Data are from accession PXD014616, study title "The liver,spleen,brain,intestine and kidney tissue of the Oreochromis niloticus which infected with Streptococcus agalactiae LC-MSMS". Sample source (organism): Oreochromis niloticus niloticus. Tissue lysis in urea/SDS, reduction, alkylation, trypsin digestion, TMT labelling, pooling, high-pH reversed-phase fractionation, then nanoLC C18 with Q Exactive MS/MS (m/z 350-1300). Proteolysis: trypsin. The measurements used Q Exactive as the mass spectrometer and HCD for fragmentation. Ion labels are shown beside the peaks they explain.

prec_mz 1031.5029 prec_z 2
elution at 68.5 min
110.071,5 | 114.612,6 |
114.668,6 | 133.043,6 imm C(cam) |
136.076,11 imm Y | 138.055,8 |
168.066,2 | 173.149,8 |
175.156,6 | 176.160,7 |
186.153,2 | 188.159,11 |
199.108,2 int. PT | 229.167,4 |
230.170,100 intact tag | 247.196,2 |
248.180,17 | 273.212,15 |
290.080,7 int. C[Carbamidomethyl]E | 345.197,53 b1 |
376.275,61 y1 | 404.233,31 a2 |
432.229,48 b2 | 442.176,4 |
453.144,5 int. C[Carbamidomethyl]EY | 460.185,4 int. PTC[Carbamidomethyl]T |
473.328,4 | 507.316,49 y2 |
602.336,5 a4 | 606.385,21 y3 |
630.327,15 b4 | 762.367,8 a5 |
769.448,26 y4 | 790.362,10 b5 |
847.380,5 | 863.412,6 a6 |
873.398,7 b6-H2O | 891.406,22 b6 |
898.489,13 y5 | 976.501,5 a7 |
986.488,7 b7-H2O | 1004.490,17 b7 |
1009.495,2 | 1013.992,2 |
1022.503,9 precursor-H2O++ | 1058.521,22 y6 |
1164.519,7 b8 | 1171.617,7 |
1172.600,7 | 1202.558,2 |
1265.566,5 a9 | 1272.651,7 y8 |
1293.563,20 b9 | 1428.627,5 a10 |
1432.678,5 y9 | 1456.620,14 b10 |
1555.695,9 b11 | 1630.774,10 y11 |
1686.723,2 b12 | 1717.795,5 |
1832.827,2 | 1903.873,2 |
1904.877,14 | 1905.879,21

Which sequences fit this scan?
[TMT6plex]-DSPTC[Carbamidomethyl]TIC[Carbamidomethyl]EYVMK[TMT6plex]
How sure: 0.99
Competing matches: none in contention

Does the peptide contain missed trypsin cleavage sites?
It has none.

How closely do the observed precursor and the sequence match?
Computed m/z 1031.5066, giving -3.6 ppm error.

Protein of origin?
Prosaposin (PSAP, I3JUC5), residues 327 to 339.